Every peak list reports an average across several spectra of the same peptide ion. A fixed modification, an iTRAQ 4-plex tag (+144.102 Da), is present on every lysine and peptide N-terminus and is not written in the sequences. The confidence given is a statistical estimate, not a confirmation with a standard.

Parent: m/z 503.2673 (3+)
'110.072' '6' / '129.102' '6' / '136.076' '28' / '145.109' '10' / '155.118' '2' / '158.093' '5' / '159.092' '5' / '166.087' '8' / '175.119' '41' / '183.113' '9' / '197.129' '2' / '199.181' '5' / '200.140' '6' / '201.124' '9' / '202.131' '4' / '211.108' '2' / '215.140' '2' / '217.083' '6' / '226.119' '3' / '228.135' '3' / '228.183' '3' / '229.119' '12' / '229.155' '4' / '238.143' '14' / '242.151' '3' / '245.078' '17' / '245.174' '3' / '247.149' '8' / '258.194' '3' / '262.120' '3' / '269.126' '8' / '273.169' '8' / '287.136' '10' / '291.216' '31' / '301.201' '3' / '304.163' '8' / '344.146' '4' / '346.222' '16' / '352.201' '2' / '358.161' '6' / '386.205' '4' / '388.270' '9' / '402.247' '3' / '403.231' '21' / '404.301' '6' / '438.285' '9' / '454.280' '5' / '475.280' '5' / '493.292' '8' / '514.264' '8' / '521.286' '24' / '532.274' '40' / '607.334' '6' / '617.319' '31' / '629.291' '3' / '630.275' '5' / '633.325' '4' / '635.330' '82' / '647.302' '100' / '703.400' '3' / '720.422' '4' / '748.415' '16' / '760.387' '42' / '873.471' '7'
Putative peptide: GATFNLLDEVER [confident]
Formula: C63[13C]3H106N17[15N]O22 | Calculated monoisotopic mass: 1506.7800 Da | Share of listed intensity explained: 74% | Bond coverage: 10 of 11
Marked peaks:
- 145.109: tag ion
- 158.093: y1-NH3
- 175.119: y1
- 200.140: internal-NL-CO
- 201.124: internal-LD-CO
- 202.131: b1
- 217.083: internal-DE-CO
- 228.135: internal-NL
- 229.119: internal-LD
- 245.078: internal-DE
- 245.174: a2
- 262.120: internal-FN
- 273.169: b2
- 287.136: y2-NH3
- 304.163: y2
- 344.146: internal-DEV
- 346.222: a3
- 358.161: internal-LDE
- 386.205: y3-NH3
- 403.231: y3
- 493.292: a4
- 514.264: y4-H2O
- 521.286: b4
- 532.274: y4
- 607.334: a5
- 617.319: b5-H2O
- 629.291: y5-H2O
- 630.275: y5-NH3
- 635.330: b5
- 647.302: y5
- 720.422: a6
- 748.415: b6
- 760.387: y6
- 873.471: y7

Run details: The sample was taken from Plasmodium falciparum. Fragmentation by HCD.